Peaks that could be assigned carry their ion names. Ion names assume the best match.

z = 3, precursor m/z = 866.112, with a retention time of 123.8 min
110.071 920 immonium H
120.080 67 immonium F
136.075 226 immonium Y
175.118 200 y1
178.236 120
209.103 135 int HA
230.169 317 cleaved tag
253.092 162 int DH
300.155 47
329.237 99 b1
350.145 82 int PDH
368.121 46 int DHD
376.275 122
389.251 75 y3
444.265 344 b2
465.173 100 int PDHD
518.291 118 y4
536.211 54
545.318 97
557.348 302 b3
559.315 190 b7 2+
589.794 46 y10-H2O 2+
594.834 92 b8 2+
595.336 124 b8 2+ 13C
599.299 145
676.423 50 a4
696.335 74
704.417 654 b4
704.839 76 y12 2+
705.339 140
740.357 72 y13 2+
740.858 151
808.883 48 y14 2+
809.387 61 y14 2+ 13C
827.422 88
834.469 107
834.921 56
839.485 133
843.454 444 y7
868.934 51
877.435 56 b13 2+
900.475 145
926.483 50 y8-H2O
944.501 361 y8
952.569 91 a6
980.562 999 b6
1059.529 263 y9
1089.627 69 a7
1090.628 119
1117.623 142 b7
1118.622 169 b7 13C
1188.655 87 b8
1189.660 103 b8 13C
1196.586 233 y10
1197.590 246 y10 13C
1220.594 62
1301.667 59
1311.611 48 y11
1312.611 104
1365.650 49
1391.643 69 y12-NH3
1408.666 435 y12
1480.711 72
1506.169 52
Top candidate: (+229.16)-VDLFYLHAPDHDTPVEETLR
Match probability: 0.99
Modified residues: a TMT 6/10/11-plex tag on the N-terminus
Theoretical neutral mass: 2595.3172 Da
Explained intensity: 81%
Bonds covered: 15 of 19
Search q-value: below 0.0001
Species: Felis catus
Measured neutral mass: 2595.314 Da

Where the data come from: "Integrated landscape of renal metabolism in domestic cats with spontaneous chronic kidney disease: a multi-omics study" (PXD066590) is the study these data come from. Sampled organism(s): Felis catus. Conditions of this sample: material: kidney cortex. The digest was prepared with trypsin. Instrument of acquisition: Orbitrap Fusion Lumos.